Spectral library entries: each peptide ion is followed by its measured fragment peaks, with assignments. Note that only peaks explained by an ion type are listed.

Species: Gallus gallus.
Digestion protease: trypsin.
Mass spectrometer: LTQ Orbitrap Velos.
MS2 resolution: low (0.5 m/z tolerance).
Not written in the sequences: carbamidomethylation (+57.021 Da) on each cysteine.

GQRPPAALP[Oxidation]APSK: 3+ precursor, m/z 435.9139
> 396.37/100 <b8^2+>
> 515.35/76 <y5>
> 258.19/19 <y5^2+>
> 516.31/13 <y5 iso1>
> 339.86/11 <b7^2+>
> 561.13/8 <y11^2+>
> 678.46/8 <b7>
> 791.59/7 <b8>
> 331.19/6 <y3>
> 314.76/6 <y6^2+>
> 304.26/5 <b6^2+>
> 607.43/4 <b6>
> 402.45/4 <y4>
> 628.43/3 <y6>
> 792.56/2 <b8 iso1>
> 699.54/2 <y7>
> 186.05/2 <b2>
> 452.82/2 <b9^2+>
> 679.45/2 <b7 iso1>
> 700.70/1 <y7 iso1>
Confidence in the match: fairly confident

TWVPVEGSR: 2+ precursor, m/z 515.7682
> 644.41/100 <y6>
> 288.11/46 <b2>
> 743.48/38 <y7>
> 387.24/34 <b3>
> 645.36/26 <y6 iso1>
> 744.49/11 <y7 iso1>
> 260.13/10 <a2>
> 372.38/8 <y7^2+>
> 270.11/7 <b2-H2O>
> 388.20/5 <b3 iso1>
Confidence in the match: confident